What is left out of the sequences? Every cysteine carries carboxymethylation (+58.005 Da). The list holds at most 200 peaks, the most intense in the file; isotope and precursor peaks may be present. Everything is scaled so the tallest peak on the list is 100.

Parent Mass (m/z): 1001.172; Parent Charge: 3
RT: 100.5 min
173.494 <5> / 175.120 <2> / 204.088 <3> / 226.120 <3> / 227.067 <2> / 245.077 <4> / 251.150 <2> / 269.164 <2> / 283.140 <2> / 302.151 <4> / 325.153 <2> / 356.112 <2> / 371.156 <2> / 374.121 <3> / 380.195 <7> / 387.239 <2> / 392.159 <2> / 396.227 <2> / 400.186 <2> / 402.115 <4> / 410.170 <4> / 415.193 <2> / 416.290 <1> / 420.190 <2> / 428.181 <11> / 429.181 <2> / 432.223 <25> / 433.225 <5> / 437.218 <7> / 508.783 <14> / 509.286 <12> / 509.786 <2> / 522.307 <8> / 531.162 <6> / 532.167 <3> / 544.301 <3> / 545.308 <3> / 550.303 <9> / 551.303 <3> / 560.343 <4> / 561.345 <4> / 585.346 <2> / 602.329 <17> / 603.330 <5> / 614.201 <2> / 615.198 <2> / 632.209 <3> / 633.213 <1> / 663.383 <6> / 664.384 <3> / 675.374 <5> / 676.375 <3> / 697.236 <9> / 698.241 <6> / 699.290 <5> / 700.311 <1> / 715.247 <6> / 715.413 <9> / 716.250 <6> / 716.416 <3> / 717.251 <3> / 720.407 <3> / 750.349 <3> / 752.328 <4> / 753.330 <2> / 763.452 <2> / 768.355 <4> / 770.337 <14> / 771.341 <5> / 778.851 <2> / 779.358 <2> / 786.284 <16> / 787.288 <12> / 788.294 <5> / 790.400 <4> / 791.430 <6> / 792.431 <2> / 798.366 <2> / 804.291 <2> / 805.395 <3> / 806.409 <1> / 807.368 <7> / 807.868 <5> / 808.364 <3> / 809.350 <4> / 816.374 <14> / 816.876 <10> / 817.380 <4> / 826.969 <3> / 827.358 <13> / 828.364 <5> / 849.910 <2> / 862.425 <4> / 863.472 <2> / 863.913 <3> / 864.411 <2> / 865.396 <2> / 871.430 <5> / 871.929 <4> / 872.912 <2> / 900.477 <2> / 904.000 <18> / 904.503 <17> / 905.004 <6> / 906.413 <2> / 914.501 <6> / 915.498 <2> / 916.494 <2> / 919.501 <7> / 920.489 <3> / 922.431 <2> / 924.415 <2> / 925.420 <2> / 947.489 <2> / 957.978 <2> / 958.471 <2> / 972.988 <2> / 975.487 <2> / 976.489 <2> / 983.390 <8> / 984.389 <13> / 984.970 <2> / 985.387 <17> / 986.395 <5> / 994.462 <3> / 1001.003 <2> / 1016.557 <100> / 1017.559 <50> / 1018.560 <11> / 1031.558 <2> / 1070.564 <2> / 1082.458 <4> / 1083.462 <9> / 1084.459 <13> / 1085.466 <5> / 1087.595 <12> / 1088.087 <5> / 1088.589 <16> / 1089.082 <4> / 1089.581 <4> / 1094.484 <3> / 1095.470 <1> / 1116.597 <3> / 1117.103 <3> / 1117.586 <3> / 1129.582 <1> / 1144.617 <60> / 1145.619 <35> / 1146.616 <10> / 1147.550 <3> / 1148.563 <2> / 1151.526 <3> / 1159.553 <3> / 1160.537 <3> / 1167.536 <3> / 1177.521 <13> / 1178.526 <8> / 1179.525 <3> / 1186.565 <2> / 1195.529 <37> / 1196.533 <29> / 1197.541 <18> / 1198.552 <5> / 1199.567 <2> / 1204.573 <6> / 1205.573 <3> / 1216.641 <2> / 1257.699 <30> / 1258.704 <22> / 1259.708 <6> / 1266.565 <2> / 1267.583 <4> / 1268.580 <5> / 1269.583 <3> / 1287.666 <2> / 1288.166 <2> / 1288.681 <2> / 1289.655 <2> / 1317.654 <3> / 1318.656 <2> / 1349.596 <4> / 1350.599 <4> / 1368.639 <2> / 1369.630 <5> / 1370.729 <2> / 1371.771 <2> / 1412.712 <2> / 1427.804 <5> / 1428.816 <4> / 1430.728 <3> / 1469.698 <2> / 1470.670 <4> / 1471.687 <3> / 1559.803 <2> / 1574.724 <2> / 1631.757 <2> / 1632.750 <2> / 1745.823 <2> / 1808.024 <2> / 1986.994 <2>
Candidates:
#1 GPSGEP(+15.99)GTAGPP(+15.99)GTPGPQGILGAPGFLGLP(+15.99)GSR [0.70]
#2 anything else [0.30]
Observed mass: 3000.494 Da
Assignments: 175.12 is y_1, 432.22 is y_4, 602.33 is y_6, 715.41 is y_7, 919.50 is y_9, 1016.56 is y_10, 508.78 is y_10^2, 1087.60 is y_11, 544.30 is y_11^2, 1144.62 is y_12, 1257.70 is y_13, 1427.80 is y_15, 826.97 is y_17^2, 904.00 is y_19^2, 1116.60 is y_24^2, 1287.67 is y_28^2, 428.18 is b_5, 770.34 is b_9, 827.36 is b_10, 924.42 is b_11, 1094.48 is b_13, 1195.53 is b_14, 1349.60 is b_16, 1574.72 is b_18, 302.15 is y_3-17, 415.19 is y_4-17, 1070.56 is y_11-17, 410.17 is b_5-18, 752.33 is b_9-18, 809.35 is b_10-18, 1177.52 is b_14-18, 400.19 is a_5, 1167.54 is a_14, 226.12 is int(PQ), 283.14 is int(GPQ), 325.15 is int(GPP(+15.99)G), 371.16 is int(PSGE), 380.20 is int(PGPQ), 396.23 is int(PQGI), 437.22 is int(PGPQG), 550.30 is int(PGPQGI), 585.35 is int(PGFLGL), 429.18 is b_5 isotope, 433.23 is y_4 isotope, 509.29 is y_10^2 isotope, 509.79 is y_10^2 2nd isotope, 551.30 is int(PGPQGI) isotope, 603.33 is y_6 isotope, 716.42 is y_7 isotope, 753.33 is b_9-18 isotope, 771.34 is b_9 isotope, 828.36 is b_10 isotope, 904.50 is y_19^2 isotope, 905.00 is y_19^2 2nd isotope, 925.42 is b_11 isotope, 1017.56 is y_10 isotope, 1018.56 is y_10 2nd isotope, 1117.10 is y_24^2 isotope, 1145.62 is y_12 isotope, 1146.62 is y_12 2nd isotope, 1178.53 is b_14-18 isotope, 1179.53 is b_14-18 2nd isotope, 1196.53 is b_14 isotope, 1197.54 is b_14 2nd isotope, 1198.55 is b_14 3rd isotope, 1258.70 is y_13 isotope, 1259.71 is y_13 2nd isotope, 1288.17 is y_28^2 isotope, 1350.60 is b_16 isotope, 1428.82 is y_15 isotope

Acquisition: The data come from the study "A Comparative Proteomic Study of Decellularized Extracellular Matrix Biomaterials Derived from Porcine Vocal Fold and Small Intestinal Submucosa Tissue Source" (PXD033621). The sample is from Sus scrofa. Sample conditions: material: vocal fold; treatment: decellularized. Peptides were produced with trypsin as the protease. Recorded on Orbitrap Fusion.